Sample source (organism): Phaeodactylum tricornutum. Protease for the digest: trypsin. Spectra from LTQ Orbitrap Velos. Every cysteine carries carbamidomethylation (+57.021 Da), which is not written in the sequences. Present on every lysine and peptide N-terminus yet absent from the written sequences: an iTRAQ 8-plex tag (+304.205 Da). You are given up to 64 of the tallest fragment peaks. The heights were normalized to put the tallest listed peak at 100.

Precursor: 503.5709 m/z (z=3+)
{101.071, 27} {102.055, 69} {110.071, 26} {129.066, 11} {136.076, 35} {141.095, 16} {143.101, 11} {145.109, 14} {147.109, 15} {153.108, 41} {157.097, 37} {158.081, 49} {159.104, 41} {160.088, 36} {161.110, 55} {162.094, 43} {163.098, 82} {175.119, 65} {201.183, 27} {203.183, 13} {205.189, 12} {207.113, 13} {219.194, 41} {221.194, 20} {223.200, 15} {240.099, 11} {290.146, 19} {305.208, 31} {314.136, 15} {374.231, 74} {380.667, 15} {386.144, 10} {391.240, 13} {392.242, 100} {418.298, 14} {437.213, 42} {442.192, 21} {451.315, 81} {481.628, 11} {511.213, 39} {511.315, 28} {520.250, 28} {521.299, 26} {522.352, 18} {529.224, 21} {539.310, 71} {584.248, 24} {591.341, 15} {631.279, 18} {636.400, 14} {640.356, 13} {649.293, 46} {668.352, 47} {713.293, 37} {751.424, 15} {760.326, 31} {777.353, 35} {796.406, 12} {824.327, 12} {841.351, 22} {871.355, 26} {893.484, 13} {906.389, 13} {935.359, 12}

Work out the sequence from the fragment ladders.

From precursor m/z 503.5709 and charge 3+, the neutral mass comes to 1507.691 Da.

y series read C-terminus first; origin at water plus a proton (19.018):
y1 175.119: +156.101 = R
y2 290.146: +115.027 = D
y3 437.213: +147.067 = F
y4 584.248: +147.035 = M(+15.99)
y5 713.293: +129.045 = E
y6 841.351: +128.058 = Q
Subtract the last y ion from the whole peptide (MH+): 667.35 = a gap (residues unknown)

b series, read from the N-terminus, beginning at a proton (1.007):
b1 392.242: +391.235 = S with the terminal +304.21
b2 539.310: +147.068 = F
b3 668.352: +129.042 = E
b4 796.406: +128.054 = Q

Assigned peptide SFEQEM(ox)FDR, theoretical mass 1507.692 Da.

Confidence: very strong, 99%
Ion assignments: y_1 at 175.12, y_2 at 290.15, y_3 at 437.21, y_4 at 584.25, y_5 at 713.29, y_6 at 841.35, b_1 at 392.24, b_2 at 539.31, b_3 at 668.35, b_4 at 796.41, y_4-CH4SO at 520.25, y_5-CH4SO at 649.29, y_6-CH4SO at 777.35, y_6-NH3 at 824.33, y_7-CH4SO at 906.39, b_2-H2O at 521.30, a_2 at 511.32, a_3 at 640.36, immonium Q at 101.07, immonium E at 102.06